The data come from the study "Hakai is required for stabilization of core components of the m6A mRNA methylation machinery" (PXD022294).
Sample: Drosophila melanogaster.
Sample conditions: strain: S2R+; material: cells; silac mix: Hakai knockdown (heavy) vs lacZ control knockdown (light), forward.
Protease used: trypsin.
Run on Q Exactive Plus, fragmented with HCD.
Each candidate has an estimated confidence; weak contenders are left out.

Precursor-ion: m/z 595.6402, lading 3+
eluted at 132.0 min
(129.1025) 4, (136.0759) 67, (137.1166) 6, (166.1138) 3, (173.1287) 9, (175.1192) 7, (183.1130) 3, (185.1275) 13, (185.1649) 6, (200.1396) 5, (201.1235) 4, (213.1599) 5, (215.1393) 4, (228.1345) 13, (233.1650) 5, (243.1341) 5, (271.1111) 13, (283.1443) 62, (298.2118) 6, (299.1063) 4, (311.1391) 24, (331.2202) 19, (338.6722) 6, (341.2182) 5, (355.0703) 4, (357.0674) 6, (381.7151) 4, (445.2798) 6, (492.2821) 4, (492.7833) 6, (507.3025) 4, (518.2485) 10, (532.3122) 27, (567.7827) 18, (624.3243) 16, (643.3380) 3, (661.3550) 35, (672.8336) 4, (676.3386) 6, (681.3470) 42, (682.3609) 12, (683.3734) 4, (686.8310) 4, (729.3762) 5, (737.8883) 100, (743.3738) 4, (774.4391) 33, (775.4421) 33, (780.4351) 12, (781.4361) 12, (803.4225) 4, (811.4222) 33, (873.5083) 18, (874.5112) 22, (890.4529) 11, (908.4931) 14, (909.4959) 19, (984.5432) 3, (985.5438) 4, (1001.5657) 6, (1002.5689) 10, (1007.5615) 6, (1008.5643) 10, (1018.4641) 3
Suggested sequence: YFLNLVLMDTEDRR
P(correct): 99%
Mods: none; Calculated monoisotopic mass: 1783.8927 Da; Error: +3.4 ppm; Cleavages seen: 9 of 13; From protein: Vacuolar protein sorting-associated protein 26 (Vps26, Q9W552); Residues: 269-282; Taxon: Drosophila melanogaster; Precursor neutral mass: 1783.899 Da; Order not fixed by the main ion series: L7-D9, T10-D12
Labelled peaks: 175.1192 (y1), 331.2202 (y2), 166.1138 (y2++), 676.3386 (y5), 338.6722 (y5++), 518.2485 (y8++), 567.7827 (y9++), 624.3243 (y10++), 681.3470 (y11++), 737.8883 (y12++), 811.4222 (y13++), 311.1391 (b2), 1018.4641 (y8-NH3), 672.8336 (y11-NH3++), 729.3762 (y12-NH3++), 283.1443 (a2), 185.1649 (LV-CO internal), 200.1396 (LN-CO internal), 213.1599 (LV internal), 228.1345 (LN internal), 341.2182 (LNL internal), 136.0759 (imm Y)